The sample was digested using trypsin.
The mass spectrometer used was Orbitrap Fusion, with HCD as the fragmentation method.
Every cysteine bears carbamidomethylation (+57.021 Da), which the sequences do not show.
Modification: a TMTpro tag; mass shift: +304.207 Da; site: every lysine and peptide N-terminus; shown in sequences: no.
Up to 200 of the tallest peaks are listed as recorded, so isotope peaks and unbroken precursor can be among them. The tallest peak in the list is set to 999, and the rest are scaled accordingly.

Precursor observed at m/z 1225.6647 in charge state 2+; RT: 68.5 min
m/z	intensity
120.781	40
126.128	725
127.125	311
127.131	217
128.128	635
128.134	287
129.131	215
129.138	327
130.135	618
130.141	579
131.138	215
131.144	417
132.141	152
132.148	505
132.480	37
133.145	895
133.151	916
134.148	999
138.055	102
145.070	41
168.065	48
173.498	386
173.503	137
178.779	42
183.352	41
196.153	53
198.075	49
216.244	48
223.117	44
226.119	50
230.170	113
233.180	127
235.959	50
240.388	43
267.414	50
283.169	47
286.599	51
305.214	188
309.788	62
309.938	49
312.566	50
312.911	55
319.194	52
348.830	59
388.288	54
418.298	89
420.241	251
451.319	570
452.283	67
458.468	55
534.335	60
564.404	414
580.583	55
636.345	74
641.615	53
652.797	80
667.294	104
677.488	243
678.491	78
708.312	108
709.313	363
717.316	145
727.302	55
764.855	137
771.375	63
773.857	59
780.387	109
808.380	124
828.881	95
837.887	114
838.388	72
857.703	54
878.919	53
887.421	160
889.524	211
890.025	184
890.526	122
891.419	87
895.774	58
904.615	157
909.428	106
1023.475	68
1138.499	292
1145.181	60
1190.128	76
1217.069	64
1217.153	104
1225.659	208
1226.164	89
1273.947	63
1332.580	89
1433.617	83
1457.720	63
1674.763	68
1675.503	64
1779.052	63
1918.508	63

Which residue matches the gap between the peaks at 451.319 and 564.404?
The spacing of 113.085 matches leucine or isoleucine (L/I), whose residue mass is 113.084.

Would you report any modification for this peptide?
No modifications to list.

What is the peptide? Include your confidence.
DCEVTNDGHTIQVILK
Reliability: firm, 99%

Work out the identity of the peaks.
reporter: 126.128
reporter: 127.125
reporter: 127.131
reporter: 128.128
reporter: 128.134
reporter: 129.131
reporter: 129.138
reporter: 130.135
reporter: 130.141
reporter: 131.138
reporter: 131.144
reporter: 132.141
reporter: 132.148
reporter: 133.145
reporter: 133.151
reporter: 134.148
tag ion: 305.214
b1: 420.241
y1: 451.319
y2: 564.404
y3: 677.488
y3 13C: 678.491
b10-H2O^2: 708.312
b3: 709.313
b10^2: 717.316
b11-H2O^2: 764.855
b11^2: 773.857
a4: 780.387
b4: 808.380
b12-H2O^2: 828.881
b12^2: 837.887
b12^2 13C: 838.388
b13^2: 887.421
b5-H2O: 891.419
y5: 904.615
b5: 909.428
b6: 1023.475
b7: 1138.499
precursor-NH3^2: 1217.153
precursor^2: 1225.659
precursor^2 13C: 1226.164
b9: 1332.580
b10: 1433.617
b12: 1674.763

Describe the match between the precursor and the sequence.
Against the calculated m/z of 1225.6639, the error is +0.7 ppm.

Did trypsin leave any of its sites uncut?
No site was missed.

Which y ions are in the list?
y1, y2, y3 and y5.